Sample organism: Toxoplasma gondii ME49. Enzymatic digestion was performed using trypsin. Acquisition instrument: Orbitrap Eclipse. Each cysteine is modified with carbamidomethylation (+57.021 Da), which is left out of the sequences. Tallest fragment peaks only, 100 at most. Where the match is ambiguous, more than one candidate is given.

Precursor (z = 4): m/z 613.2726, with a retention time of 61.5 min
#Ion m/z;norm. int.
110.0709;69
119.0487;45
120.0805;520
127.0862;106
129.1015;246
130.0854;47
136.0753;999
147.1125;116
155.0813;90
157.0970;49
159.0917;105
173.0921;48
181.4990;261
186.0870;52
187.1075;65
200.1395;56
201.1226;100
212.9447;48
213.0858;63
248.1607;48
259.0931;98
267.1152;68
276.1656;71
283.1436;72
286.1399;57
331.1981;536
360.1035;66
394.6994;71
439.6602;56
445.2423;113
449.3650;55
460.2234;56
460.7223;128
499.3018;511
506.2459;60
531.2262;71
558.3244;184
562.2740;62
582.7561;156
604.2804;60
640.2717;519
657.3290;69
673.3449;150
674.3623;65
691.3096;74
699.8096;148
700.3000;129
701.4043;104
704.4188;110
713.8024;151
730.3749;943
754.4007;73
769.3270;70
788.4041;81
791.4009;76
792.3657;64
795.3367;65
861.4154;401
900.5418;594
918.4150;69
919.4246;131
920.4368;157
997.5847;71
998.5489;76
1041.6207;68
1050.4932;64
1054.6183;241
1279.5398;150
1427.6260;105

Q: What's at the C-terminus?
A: Lysine, written K.

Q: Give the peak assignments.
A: 147.1125 is y1; 331.1981 is y3; 445.2423 is y4; 558.3244 is y5; 673.3449 is y6; 730.3749 is y7; 861.4154 is y8; 791.4009 is b6; 920.4368 is b7; 460.7223 is b7++; 582.7561 is b9++; 1279.5398 is b10; 640.2717 is b10++; 713.8024 is b11++; 795.3367 is b12++; 129.1015 is y1-H2O; 130.0854 is y1-NH3; 157.0970 is y3-H2O++; 259.0931 is internal EE; 286.1399 is internal GDL; 360.1035 is internal EDD; 120.0805 is F immonium; 136.0753 is Y immonium

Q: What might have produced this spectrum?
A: KFKEEEEEDDFYMGDLNPSK - 99%

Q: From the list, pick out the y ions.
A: y1, y3, y4, y5, y6, y7 and y8.

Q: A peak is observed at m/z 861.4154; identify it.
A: Peak at m/z 861.4154, assigned y8: the last 8 residues (MGDLNPSK), charge 1+.